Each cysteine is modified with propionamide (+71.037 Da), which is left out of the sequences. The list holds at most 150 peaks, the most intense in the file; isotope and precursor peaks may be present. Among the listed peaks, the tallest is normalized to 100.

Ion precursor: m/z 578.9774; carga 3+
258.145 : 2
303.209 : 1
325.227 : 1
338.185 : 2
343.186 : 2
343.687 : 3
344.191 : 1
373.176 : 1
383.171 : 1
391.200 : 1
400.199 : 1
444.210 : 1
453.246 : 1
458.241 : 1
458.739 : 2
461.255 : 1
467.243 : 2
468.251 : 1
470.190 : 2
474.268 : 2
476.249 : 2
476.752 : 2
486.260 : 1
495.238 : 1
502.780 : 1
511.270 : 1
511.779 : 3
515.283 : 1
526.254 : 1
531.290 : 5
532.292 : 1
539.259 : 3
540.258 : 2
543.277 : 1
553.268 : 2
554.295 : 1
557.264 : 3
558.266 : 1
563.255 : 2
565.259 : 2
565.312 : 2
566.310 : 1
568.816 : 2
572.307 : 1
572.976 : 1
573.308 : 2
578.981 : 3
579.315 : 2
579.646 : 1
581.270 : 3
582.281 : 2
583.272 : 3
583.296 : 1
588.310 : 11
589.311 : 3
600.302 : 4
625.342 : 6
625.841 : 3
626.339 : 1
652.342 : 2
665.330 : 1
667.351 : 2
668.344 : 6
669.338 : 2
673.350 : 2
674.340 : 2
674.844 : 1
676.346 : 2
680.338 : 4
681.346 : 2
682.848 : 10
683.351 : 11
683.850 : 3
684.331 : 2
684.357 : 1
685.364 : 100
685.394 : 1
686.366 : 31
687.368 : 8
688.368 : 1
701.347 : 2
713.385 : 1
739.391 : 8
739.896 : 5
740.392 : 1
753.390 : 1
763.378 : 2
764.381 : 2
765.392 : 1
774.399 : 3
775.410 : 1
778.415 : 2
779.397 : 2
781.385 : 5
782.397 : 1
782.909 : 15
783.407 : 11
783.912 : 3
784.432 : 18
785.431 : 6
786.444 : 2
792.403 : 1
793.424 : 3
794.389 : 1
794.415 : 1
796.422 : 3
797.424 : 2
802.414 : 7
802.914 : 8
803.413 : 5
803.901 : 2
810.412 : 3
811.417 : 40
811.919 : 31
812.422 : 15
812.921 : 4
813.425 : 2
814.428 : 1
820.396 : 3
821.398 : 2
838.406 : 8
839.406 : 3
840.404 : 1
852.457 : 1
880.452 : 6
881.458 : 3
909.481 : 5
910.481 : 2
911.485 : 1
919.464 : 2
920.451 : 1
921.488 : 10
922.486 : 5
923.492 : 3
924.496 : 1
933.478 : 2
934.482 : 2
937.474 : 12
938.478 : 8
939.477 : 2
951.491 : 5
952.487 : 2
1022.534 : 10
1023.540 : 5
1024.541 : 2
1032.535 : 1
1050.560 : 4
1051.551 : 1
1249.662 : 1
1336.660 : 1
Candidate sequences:
  IGSLDNITHVPGGGNK(fo)K (confidence 90%)
Modified residues: formylation on K16
Chemical formula: C74H123N23O25
Calculated mass: 1733.9060 Da
Error: +2.5 ppm
Explained intensity: 76%
Bonds covered: 13 of 16
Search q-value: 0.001
Protein: Microtubule-associated protein tau (MAPT, P10636)
Location: 671-687
Protein's organism: Homo sapiens
Measured neutral mass: 1733.910 Da
Peaks accounted for: 258.145 -> b3 | 338.185 -> internal THV | 343.186 -> y7++ | 383.171 -> internal PGGGN | 444.210 -> internal DNIT | 461.255 -> y9++ | 467.243 -> b9-H2O++ | 474.268 -> y4 | 476.249 -> b9++ | 476.752 -> b9++ M+1 | 486.260 -> b5 | 511.779 -> y10++ | 531.290 -> y5 | 532.292 -> y5 M+1 | 539.259 -> internal PGGGNK(fo) | 540.258 -> internal PGGGNK(fo) M+1 | 565.312 -> b11-H2O++ | 572.307 -> a6 | 572.976 -> prec-H2O+++ | 573.308 -> prec-NH3+++ | 578.981 -> prec+++ | 579.315 -> prec+++ M+1 | 579.646 -> prec+++ M+2 | 583.272 -> b6-NH3 | 588.310 -> y6 | 589.311 -> y6 M+1 | 600.302 -> b6 | 625.342 -> y12++ | 625.841 -> y12++ M+1 | 626.339 -> y12++ M+2 | 668.344 -> y7-NH3 | 674.340 -> y13-NH3++ | 674.844 -> y13-NH3++ M+1 | 682.848 -> y13++ | 683.351 -> y13++ M+1 | 683.850 -> y13++ M+2 | 684.357 -> y13++ M+3 | 685.364 -> y7 | 685.394 -> a7 | 686.366 -> y7 M+1 | 687.368 -> y7 M+2 | 688.368 -> y7 M+3 | 713.385 -> b7 | 739.391 -> y14++ | 739.896 -> y14++ M+1 | 740.392 -> y14++ M+2 | 774.399 -> y15-NH3++ | 782.909 -> y15++ | 783.407 -> y15++ M+1 | 783.912 -> y15++ M+2 | 784.432 -> y8 | 785.431 -> y8 M+1 | 796.422 -> b8-H2O | 797.424 -> b8-H2O M+1 | 802.414 -> y16-H2O++ | 802.914 -> y16-NH3++ | 803.413 -> y16-NH3++ M+1 | 811.417 -> y16++ | 811.919 -> y16++ M+1 | 812.422 -> y16++ M+2 | 812.921 -> y16++ M+3 | 921.488 -> y9 | 922.486 -> y9 M+1 | 923.492 -> a9 | 924.496 -> a9 M+1 | 933.478 -> b9-H2O | 934.482 -> b9-H2O M+1 | 951.491 -> b9 | 952.487 -> b9 M+1 | 1022.534 -> y10 | 1023.540 -> y10 M+1 | 1024.541 -> y10 M+2 | 1050.560 -> b10 | 1249.662 -> y12

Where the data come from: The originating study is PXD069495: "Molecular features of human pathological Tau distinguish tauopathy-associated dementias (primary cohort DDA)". The sample material stems from Homo sapiens. Experimental condition: material: cerebral cortex; clinical group: Alzheimer disease; extract: sarkosyl-insoluble fraction. Proteins were proteolysed with trypsin. For these measurements the instrument was timsTOF Pro.